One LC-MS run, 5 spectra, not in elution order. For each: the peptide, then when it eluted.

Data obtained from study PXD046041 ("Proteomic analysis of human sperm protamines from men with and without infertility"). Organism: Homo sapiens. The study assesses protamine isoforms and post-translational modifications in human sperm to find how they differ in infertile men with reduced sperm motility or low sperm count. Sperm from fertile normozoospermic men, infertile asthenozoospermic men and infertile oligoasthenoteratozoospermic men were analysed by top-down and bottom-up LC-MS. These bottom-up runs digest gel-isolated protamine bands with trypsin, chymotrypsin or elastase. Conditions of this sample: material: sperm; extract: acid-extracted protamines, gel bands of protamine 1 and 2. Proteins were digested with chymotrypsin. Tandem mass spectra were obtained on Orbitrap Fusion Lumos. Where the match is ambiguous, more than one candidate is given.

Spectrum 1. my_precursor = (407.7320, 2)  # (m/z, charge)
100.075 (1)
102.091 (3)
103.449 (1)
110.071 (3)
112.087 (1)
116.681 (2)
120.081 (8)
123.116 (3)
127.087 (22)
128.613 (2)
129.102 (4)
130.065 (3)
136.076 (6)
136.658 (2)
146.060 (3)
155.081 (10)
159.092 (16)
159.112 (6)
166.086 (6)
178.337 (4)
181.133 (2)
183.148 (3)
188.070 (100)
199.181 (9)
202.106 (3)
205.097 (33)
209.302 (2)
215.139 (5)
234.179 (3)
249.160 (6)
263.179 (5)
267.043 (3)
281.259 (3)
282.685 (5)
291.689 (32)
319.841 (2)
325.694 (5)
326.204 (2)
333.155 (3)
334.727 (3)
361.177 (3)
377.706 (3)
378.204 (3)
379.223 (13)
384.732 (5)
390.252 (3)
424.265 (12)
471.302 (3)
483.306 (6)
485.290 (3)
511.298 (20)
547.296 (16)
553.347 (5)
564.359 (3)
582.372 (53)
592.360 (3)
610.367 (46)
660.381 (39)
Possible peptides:
1. GPLRSVW	0.99
Explained peaks:
a6: 582.372
b6: 610.367
y5: 660.381
y1: 205.097
a2: 127.087
b5: 511.298
W immonium: 159.092
y4: 547.296
y6++: 379.223
b4: 424.265
b2: 155.081
a5: 483.306
internal-PLRSV: 553.347
b6-H2O: 592.360
R-NH3 immonium: 112.087
RT: 19.7 min

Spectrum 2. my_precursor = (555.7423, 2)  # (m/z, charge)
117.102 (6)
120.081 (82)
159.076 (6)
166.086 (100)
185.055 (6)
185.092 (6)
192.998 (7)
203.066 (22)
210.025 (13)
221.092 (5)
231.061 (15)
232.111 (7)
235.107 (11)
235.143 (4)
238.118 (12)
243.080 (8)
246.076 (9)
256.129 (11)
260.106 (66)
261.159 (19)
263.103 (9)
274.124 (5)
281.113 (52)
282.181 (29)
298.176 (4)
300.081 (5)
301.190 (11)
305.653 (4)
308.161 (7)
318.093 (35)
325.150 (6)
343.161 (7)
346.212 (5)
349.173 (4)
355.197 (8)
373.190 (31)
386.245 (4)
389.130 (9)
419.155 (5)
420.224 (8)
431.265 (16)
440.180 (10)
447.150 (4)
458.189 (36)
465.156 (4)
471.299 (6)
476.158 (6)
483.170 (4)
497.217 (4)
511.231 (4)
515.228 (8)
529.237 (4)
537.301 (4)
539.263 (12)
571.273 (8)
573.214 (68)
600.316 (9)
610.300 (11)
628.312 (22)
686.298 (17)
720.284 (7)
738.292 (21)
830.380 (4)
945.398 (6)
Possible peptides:
1. VC[+57.0215]LPSASDDF	0.99
Explained peaks:
y1: 166.086
F immonium: 120.081
internal-PSASDD: 573.214
b2: 260.106
y2: 281.113
internal-PSASD: 458.189
internal-SDD: 318.093
b3: 373.190
internal-SD: 203.066
b6: 628.312
y7: 738.292
internal-DD: 231.061
b5-H2O: 539.263
internal-PSA-H2O: 238.118
internal-PSA: 256.129
b6-H2O: 610.300
a6: 600.316
internal-ASDD: 389.130
y2-H2O: 263.103
y7-H2O: 720.284
a2: 232.111
internal-PSAS: 343.161
b9: 945.398
internal-PS: 185.092
internal-SD-H2O: 185.055
internal-SA: 159.076
internal-C[+57.0215]L: 274.124
internal-SDD-H2O: 300.081
y4: 483.170
y4-H2O: 465.156
internal-LPS: 298.176
RT: 21.8 min

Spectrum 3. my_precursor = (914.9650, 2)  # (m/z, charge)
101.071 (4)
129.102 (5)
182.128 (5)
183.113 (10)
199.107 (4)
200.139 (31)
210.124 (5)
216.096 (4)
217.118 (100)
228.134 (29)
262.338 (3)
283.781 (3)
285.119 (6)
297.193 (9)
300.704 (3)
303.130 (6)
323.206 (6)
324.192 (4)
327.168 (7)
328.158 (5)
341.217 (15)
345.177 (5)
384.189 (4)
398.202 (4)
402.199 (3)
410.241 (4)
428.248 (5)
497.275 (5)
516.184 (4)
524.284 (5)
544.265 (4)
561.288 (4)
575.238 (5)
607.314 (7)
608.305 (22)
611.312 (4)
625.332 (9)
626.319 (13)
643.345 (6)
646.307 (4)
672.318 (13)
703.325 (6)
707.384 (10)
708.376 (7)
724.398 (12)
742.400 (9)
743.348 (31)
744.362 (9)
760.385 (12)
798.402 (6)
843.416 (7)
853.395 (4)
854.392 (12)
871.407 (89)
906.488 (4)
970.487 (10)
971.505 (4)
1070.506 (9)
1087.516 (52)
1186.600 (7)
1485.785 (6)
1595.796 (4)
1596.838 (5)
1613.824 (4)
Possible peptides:
1. QVLSNTVPAKSC[+57.0215]QAQPT	0.99
Explained peaks:
y2: 217.118
y10: 1087.516
a2: 200.139
b2: 228.134
b3: 341.217
b6-NH3: 626.319
b7-H2O: 724.398
b7: 742.400
b6-H2O: 625.332
y10-NH3: 1070.506
internal-PAK: 297.193
y3-H2O: 327.168
y11: 1186.600
b6: 643.345
internal-SNT: 303.130
b3-H2O: 323.206
internal-SNT-H2O: 285.119
b15-NH3++: 798.402
y3: 345.177
b4: 428.248
b2-H2O: 210.124
b5-H2O: 524.284
internal-NT: 216.096
y5: 544.265
b3-NH3: 324.192
b15-NH3: 1595.796
y2-H2O: 199.107
b4-H2O: 410.241
a1: 101.071
y4-H2O: 398.202
internal-SNTV: 402.199
RT: 14.4 min

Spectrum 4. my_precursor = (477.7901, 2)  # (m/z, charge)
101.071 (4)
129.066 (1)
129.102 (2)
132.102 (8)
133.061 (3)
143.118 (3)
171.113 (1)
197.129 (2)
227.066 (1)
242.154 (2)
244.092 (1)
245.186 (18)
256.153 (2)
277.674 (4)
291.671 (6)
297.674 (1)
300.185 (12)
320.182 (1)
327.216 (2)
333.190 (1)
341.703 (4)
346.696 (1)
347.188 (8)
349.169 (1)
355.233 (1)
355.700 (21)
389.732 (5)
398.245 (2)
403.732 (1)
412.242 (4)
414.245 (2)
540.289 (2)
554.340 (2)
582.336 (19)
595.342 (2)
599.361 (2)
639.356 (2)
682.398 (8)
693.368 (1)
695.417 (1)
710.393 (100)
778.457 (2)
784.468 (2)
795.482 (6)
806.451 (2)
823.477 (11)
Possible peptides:
1. AVRSPAQIL	0.99
Explained peaks:
b7: 710.393
b7++: 355.700
b6: 582.336
y2: 245.186
b8: 823.477
y1: 132.102
a7: 682.398
b7-NH3++: 347.188
a8: 795.482
b6++: 291.671
Q immonium: 101.071
b8++: 412.242
a2: 143.118
b3: 327.216
b4: 414.245
a6: 554.340
y7: 784.468
b8-NH3: 806.451
b5++: 256.153
b7-H2O++: 346.696
b7-NH3: 693.368
b8-NH3++: 403.732
b2: 171.113
y3-H2O: 355.233
RT: 17.9 min

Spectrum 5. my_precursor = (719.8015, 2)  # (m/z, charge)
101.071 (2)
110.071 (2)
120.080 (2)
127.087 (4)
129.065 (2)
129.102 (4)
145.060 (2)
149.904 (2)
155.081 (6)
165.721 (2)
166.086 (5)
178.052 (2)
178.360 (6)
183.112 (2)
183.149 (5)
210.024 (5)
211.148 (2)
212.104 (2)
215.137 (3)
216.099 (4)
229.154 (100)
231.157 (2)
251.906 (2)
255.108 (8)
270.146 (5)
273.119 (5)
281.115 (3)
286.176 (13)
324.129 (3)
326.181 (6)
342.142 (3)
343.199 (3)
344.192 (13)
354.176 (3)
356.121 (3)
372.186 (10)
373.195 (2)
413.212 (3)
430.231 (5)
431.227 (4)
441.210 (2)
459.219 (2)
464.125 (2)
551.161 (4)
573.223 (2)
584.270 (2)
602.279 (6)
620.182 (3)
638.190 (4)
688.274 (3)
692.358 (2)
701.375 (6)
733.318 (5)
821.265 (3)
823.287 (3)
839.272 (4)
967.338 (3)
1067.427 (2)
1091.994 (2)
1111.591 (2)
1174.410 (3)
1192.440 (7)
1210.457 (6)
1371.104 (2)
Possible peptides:
1. GASGVSSC[+57.0215]MGDSGGPL	0.99
Explained peaks:
y2: 229.154
y3: 286.176
a5: 344.192
b5: 372.186
b4-H2O: 255.108
b14-H2O: 1192.440
y7: 602.279
internal-GP: 155.081
b14: 1210.457
y5: 430.231
y8: 733.318
b4: 273.119
a6: 431.227
internal-GP-CO: 127.087
b3: 216.099
b8-H2O: 688.274
y4: 343.199
b5-H2O: 354.176
internal-C[+57.0215]MGD: 464.125
b2: 129.065
y11: 1067.427
b6: 459.219
b6-H2O: 441.210
internal-SG: 145.060
a2: 101.071
y7-H2O: 584.270
internal-GGP: 212.104
RT: 19.6 min